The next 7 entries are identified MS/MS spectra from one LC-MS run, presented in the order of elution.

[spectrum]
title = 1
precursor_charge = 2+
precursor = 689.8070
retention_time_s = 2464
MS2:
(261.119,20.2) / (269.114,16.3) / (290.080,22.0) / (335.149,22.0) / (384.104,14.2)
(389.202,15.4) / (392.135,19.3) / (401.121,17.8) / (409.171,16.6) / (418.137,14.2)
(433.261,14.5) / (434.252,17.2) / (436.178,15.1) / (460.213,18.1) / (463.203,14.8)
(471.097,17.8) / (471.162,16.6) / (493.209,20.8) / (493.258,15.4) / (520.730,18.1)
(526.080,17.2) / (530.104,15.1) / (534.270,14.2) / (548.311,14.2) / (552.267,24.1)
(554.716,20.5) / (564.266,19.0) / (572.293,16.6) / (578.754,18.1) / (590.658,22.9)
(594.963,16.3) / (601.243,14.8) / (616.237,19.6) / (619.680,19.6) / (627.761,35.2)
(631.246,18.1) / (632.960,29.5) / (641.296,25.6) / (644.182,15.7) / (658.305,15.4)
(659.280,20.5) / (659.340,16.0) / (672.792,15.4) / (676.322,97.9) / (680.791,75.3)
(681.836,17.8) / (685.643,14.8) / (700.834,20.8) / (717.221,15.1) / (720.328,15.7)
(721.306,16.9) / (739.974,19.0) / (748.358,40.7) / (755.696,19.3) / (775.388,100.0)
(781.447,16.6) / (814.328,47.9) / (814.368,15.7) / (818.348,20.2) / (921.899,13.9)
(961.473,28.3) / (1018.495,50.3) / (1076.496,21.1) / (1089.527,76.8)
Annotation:
- y6, 676.32
- y7 +V, 775.39
- y8 +W, 961.47
- y9 +G, 1018.50
- y10 +A, 1089.53
- b2 +C(+57.02)E, 290.08
- b4 +AG, 418.14
- y6-H2O, 658.31
- prec-H2O 2+, 680.79
Sequence: C(+57.02)EAGWVEDGSIR
P(correct): 90%

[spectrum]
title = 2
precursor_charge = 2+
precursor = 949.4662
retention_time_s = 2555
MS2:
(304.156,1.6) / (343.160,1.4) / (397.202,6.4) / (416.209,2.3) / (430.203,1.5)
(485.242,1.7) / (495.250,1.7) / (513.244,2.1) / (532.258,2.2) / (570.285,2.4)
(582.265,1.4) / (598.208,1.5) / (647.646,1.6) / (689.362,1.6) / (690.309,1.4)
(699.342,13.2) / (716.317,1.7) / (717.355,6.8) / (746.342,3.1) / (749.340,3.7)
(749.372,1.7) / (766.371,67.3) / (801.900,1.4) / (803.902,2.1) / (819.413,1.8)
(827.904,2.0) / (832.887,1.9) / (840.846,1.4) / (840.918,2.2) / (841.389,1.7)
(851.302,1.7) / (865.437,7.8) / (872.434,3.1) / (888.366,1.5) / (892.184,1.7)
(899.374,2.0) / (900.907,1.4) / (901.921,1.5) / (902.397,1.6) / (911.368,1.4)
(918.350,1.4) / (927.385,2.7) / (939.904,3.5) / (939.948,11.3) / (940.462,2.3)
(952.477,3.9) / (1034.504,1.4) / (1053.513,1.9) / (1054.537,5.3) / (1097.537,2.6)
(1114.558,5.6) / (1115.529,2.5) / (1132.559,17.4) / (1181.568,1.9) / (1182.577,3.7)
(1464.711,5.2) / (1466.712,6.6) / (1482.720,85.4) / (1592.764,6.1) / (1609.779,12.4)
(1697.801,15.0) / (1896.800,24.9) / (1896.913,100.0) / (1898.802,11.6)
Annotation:
- y3 +SYK, 397.20
- y7, 766.37
- y8 +V, 865.44
- y9 +S, 952.48
- y10 +T, 1053.51
- y11 +Q, 1181.57
- y14 +PGF, 1482.72
- y16 +SQ, 1697.80
- b4, 416.21
- b6 +PG, 570.29
- b7 +F, 717.36
- b11, 1132.56
- y7-NH3, 749.34
- y14-H2O, 1464.71
- y15-H2O, 1592.76
- b5-H2O, 495.25
- b7-H2O, 699.34
- b11-H2O, 1114.56
- b11-NH3, 1115.53
- a7, 689.36
- prec-H2O 2+, 940.46
- int QPGF, 430.20
Sequence: TVSQPGFQTSVPGQSSYK
P(correct): 99%

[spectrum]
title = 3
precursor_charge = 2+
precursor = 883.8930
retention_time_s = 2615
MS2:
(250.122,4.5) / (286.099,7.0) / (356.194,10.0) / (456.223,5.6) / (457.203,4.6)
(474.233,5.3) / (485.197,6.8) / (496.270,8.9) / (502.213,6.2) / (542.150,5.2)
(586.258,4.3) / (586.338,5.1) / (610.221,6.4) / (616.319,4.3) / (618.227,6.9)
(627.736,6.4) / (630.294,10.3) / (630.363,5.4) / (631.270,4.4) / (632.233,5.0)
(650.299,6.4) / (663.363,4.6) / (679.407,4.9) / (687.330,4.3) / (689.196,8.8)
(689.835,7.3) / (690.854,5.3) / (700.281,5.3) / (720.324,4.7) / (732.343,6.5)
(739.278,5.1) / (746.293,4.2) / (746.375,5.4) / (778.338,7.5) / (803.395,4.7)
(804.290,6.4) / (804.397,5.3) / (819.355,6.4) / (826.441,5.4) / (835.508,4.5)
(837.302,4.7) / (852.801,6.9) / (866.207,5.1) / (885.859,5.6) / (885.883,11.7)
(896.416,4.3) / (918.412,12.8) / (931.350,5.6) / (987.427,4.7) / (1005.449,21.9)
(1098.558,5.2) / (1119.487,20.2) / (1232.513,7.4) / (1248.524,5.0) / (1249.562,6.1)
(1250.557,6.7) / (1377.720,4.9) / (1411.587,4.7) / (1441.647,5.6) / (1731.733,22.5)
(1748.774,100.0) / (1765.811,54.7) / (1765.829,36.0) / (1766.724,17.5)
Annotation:
- y4, 496.27
- y6 +SY, 746.38
- y7 +G, 803.40
- y8 +D, 918.41
- y9 +S, 1005.45
- y10 +N, 1119.49
- y11 +E, 1248.52
- y12 +Y, 1411.59
- b3 +QLN, 356.19
- y9-H2O, 987.43
- b5-H2O, 630.29
- b5-NH3, 631.27
Sequence: QLNYENSDGSYTTFK
P(correct): 99%

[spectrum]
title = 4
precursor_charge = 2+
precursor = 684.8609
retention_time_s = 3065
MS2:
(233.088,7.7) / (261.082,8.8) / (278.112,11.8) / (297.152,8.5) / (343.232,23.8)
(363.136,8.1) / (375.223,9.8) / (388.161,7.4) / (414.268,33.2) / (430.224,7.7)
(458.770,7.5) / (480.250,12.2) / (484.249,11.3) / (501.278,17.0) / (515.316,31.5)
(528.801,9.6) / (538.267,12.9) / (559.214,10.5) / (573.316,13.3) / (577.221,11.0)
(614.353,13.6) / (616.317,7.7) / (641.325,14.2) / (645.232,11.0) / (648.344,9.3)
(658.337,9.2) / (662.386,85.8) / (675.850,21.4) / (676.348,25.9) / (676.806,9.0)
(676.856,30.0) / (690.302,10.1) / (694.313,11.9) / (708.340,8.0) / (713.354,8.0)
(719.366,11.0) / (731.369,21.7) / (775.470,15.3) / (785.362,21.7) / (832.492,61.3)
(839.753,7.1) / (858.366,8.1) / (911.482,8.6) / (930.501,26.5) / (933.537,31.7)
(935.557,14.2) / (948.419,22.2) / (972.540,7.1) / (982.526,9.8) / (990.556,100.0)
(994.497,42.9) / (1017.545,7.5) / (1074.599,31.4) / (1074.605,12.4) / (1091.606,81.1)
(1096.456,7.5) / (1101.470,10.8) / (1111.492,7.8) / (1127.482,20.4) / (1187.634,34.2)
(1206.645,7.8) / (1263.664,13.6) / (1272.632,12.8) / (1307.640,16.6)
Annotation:
- y3 +PVK, 343.23
- y4 +A, 414.27
- y5 +T, 515.32
- y6 +F, 662.39
- y7 +I, 775.47
- y8 +G, 832.49
- y9 +T, 933.54
- y10 +G, 990.56
- y11 +T, 1091.61
- b2 +YN, 278.11
- y10-H2O, 972.54
- y12-H2O, 1187.63
- b6-NH3, 577.22
- b7-NH3, 690.30
- prec-H2O 2+, 675.85
- prec-NH3 2+, 676.35
Sequence: YNTGTGIFTAPVK
P(correct): 99%

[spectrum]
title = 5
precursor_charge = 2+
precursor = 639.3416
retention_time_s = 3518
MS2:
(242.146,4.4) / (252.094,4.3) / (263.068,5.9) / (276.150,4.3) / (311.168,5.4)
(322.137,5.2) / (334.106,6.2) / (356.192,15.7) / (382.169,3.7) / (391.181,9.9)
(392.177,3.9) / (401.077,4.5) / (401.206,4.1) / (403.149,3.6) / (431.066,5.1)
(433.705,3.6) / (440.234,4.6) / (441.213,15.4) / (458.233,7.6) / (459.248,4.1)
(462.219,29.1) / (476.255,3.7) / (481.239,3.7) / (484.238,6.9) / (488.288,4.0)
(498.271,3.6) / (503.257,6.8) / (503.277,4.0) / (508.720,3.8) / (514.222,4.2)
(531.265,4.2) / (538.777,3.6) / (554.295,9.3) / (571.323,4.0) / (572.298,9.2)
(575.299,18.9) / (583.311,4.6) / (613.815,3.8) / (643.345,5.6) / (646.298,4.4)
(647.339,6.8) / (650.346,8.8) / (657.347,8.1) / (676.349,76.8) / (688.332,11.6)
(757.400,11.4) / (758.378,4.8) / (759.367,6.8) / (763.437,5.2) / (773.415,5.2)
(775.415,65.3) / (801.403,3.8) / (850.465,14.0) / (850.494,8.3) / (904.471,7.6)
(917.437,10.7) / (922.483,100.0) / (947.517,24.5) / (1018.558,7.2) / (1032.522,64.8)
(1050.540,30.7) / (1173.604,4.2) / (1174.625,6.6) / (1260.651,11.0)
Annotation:
- y2 +EK, 276.15
- y3 +D, 391.18
- y4 +A, 462.22
- y5 +L, 575.30
- y6 +T, 676.35
- y7 +V, 775.42
- y8 +F, 922.48
- y9 +Q, 1050.54
- b3 +NLQ, 356.19
- b4 +F, 503.26
- y7-H2O, 757.40
- y8-H2O, 904.47
- y9-H2O, 1032.52
Sequence: NLQFVTLADEK
P(correct): 99%

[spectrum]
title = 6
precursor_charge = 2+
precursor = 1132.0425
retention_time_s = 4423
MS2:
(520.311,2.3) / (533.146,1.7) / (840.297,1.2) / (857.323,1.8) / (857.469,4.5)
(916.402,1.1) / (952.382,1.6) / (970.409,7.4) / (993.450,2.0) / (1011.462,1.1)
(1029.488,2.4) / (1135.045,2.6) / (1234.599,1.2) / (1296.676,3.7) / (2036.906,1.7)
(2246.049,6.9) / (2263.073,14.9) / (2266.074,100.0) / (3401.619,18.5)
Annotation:
- y4, 520.31
- y9, 993.45
- y11 +LQ, 1234.60
- y18, 2036.91
- b8, 916.40
- b9 +I, 1029.49
- prec, 2263.07
Sequence: IIMEEGNEILQGDEGDPYLK
P(correct): 90%

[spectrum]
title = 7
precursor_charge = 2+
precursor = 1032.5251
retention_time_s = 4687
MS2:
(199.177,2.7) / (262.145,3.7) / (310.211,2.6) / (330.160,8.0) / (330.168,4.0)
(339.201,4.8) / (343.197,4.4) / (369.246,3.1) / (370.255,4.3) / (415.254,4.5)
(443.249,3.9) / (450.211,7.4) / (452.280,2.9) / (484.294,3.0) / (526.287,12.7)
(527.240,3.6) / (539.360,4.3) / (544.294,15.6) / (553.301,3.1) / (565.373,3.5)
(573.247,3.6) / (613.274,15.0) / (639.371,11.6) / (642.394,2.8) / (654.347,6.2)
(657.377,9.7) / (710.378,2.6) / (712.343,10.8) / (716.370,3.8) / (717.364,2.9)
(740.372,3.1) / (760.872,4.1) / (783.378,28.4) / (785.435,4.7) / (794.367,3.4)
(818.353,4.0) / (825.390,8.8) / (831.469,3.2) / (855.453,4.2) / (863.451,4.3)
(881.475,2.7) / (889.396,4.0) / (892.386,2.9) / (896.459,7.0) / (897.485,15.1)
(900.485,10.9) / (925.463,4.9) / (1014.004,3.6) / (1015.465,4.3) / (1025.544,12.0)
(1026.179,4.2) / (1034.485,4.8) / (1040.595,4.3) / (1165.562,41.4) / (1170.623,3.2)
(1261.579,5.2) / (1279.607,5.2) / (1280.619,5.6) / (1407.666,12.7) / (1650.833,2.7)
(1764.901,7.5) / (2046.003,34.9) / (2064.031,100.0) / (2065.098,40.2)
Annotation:
- y4, 450.21
- y5 +Y, 613.27
- y6 +V, 712.34
- y7 +A, 783.38
- y8 +I, 896.46
- y11 +PDG, 1165.56
- y12 +N, 1279.61
- y13 +Q, 1407.67
- y14 2+ +I, 760.87
- y15 2+ +E, 825.39
- y17 2+ +SL, 925.46
- b4, 415.25
- b5 +E, 544.29
- b6 +I, 657.38
- b7 +Q, 785.44
- y12-H2O, 1261.58
- b5-H2O, 526.29
- b6-H2O, 639.37
- b8-H2O, 881.48
- prec, 2064.03
- int ISLE, 443.25
- y12 13C, 1280.62
Sequence: TISLEIQNPDGIAVYGMSR
P(correct): 98%

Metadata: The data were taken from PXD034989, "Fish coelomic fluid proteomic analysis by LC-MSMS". The proteins had been digested by trypsin. Tandem mass spectra were obtained on timsTOF Pro.